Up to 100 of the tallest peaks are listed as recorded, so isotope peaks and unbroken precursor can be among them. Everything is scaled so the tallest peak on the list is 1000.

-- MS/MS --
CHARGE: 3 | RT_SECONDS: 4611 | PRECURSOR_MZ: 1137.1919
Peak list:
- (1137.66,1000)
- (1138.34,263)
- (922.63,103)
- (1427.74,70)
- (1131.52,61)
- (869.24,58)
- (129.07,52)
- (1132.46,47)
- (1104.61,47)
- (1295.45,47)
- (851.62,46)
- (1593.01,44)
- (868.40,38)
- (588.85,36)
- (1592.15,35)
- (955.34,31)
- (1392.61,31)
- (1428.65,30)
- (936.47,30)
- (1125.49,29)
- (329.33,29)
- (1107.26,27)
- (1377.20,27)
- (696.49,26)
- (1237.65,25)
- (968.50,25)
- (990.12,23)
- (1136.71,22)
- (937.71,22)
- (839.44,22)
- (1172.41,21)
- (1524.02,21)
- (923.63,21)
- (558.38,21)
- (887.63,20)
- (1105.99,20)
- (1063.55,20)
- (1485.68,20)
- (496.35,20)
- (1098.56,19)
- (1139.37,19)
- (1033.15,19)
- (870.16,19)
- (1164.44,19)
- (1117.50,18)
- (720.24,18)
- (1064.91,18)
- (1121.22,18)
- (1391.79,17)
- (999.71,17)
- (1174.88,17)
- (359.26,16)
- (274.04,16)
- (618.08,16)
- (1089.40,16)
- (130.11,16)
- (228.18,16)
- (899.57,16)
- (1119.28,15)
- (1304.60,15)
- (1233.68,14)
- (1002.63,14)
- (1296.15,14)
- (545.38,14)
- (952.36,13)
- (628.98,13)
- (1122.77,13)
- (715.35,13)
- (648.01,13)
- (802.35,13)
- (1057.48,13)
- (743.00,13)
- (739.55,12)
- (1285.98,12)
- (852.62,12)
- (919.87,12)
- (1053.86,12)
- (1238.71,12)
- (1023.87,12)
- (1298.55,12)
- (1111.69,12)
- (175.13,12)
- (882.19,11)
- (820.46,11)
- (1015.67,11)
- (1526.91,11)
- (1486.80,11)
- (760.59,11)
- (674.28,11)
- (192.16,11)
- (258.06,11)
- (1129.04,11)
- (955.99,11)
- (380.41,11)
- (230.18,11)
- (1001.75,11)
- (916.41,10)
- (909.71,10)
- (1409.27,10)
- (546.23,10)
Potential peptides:
- VKTLDTYDFSDTDIC[Carbamidomethyl]LMSAGGETSKEWSPR	very strong, 99%
Bonds covered: 15 of 29
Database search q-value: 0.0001
Precursor neutral mass: 3408.554 Da
Residues the ladder does not order: L4-Y7, S10-D13, I14-M17, S18-A19, G21-S24, S28-P29
Peak annotations:
ion	m/z
y1	175.13
b2	228.18
b3	329.33
y3	359.26
y4	545.38
y10++	588.85
y5	674.28
y13++	696.49
y6	802.35
b8	936.47
y17++	955.34
y29+++	1104.61
b20++	1117.50
precursor-H2O+++	1131.52
y21++	1164.44
y11	1233.68
y22++	1237.65
y23++	1295.45
y13	1391.79
y28++	1592.15

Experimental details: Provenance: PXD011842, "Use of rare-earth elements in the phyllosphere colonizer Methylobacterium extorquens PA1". Taxon: Methylorubrum extorquens PA1. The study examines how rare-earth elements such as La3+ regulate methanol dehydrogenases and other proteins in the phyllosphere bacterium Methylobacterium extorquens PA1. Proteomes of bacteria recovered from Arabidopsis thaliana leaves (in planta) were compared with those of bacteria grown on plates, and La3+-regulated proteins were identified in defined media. Conditions of this sample: strain: PA1; material: bacterial cells. Digestion was done with trypsin. Measured on Orbitrap Fusion (HCD). Expect fragment mass errors of up to 0.5 m/z.